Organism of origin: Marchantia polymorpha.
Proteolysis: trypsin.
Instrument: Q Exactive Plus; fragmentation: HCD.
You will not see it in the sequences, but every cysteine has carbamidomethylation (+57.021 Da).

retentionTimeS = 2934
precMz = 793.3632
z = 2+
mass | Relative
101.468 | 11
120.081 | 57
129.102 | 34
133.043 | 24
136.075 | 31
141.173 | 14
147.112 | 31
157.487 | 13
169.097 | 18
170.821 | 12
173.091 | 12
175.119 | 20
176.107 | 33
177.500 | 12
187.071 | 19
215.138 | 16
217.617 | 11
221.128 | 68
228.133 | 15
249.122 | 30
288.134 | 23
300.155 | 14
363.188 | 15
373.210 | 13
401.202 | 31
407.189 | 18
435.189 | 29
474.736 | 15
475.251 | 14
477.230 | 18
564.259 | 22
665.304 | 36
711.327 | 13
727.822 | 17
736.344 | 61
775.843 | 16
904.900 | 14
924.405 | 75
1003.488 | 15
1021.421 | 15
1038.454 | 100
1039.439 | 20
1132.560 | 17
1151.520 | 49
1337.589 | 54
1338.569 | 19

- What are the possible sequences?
  FTGELNGMATSNSEK
Match confidence: 0.99

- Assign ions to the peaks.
  y10 1038.454 | y9 924.405 | a2 221.128 | y7 736.344 | immonium F 120.081 | y13 1337.589 | y11 1151.520 | y6 665.304 | y1-H2O 129.102 | y1 147.112 | int(TGEL) 401.202 | b2 249.122 | b4 435.189 | b3-H2O 288.134 | y5 564.259 | int(GE) 187.071 | y4 477.230 | a4 407.189 | y3 363.188 | int(LN) 228.133 | y10-NH3 1021.421 | int(GEL) 300.155 | y14-NH3++ 711.327 | int(AT) 173.091